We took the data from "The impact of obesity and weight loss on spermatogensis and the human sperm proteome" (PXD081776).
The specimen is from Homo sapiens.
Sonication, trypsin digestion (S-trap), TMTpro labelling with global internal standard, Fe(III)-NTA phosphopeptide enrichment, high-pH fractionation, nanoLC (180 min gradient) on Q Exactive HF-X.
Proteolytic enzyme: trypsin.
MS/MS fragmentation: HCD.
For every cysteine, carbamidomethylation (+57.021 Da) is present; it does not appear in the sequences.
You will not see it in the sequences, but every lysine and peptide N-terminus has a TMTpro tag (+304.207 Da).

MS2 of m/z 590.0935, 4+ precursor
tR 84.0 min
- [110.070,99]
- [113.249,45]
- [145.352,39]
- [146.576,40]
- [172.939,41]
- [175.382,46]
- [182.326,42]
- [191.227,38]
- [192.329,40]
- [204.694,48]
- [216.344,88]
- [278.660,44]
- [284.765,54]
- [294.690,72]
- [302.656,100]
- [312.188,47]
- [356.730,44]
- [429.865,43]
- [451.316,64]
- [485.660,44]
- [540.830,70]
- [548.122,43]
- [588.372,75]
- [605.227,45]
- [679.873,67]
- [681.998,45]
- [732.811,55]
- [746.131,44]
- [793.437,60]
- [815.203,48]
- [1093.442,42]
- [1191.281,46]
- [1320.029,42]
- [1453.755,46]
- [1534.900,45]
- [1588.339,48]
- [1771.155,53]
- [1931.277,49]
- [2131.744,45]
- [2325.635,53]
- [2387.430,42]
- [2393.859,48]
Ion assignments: y1 451.316, y2 588.372, y2^2 294.690, b4^2 540.830, b6^2 679.873, b8^2 793.437, imm. H 110.070
Interpretation: KSQQYDLNALHK
Confidence: very likely, 90%
Modifications: only the fixed ones
Calculated monoisotopic mass: 2356.3685 Da
Precursor mass error: -10.0 ppm
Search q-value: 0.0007
Order not fixed by the main ion series: K1-Q4, Y5-D6, L7-N8, A9-L10